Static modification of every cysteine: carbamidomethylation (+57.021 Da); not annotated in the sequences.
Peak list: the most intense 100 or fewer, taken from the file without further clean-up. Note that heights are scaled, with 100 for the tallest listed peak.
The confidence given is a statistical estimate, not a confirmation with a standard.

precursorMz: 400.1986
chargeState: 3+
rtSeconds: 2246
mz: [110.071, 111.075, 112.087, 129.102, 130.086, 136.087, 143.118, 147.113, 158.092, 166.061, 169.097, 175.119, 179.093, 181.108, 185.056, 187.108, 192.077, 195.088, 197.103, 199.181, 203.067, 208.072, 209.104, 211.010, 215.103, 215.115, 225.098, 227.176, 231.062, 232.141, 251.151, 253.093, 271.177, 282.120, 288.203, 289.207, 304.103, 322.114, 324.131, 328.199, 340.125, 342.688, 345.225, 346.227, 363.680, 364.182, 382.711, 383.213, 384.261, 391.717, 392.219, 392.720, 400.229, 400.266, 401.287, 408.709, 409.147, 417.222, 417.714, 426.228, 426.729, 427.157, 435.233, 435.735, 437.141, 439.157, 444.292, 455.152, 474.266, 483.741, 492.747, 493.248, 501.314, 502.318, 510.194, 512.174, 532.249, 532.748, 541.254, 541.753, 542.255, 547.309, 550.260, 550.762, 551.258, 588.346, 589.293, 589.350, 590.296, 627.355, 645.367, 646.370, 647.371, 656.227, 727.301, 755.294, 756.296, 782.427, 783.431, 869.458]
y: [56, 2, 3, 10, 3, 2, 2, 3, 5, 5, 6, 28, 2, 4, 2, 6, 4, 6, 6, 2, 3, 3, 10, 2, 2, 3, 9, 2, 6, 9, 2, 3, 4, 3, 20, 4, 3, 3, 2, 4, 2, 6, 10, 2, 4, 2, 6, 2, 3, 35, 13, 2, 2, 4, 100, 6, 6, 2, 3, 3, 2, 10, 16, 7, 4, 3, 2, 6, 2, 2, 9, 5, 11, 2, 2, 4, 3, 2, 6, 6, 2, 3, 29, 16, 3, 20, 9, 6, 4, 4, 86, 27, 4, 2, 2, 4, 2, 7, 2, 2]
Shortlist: {"VDDSHGSGVLGR": "99%"}
PTMs: none
Theoretical neutral mass: 1197.5738 Da
Share of listed intensity explained: 65%
Precursor neutral mass: 1197.574 Da
Order not fixed by the main ion series: none
Ions assigned:
ion	m/z
imm(H)	110.071
imm(H) 13C	111.075
imm(R-NH3)	112.087
y1-NH3	158.092
y1	175.119
int DS-H2O	185.056
a2	187.108
int HG	195.088
int SH-CO	197.103
int DS	203.067
b2	215.103
y2-NH3	215.115
int SH	225.098
int DD	231.062
y2	232.141
int SHG	282.120
int DSH-H2O	322.114
y3-NH3	328.199
int DSH	340.125
y3	345.225
y3 13C	346.227
y8-H2O++	382.711
y8-H2O++ 13C	383.213
y8++	391.717
y8++ 13C	392.219
y8++ 13C2	392.720
y9-H2O++	426.228
y9-H2O++ 13C	426.729
y9++	435.233
y9++ 13C	435.735
y4	444.292
int DDSH	455.152
y10-H2O++	483.741
y10++	492.747
y10++ 13C	493.248
y5	501.314
y5 13C	502.318
y11-H2O++	541.254
y11-H2O++ 13C	541.753
y11-H2O++ 13C2	542.255
y11++	550.260
y11++ 13C	550.762
y11++ 13C2	551.258
y6	588.346
y6 13C	589.350
y7-H2O	627.355
y7	645.367
y7 13C	646.370
y7 13C2	647.371
a8	727.301
b8	755.294
b8 13C	756.296
y8	782.427
y8 13C	783.431
y9	869.458

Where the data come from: The enzyme used for digestion was trypsin. Peptides were fragmented with HCD and the spectra were recorded on Orbitrap Exploris 480.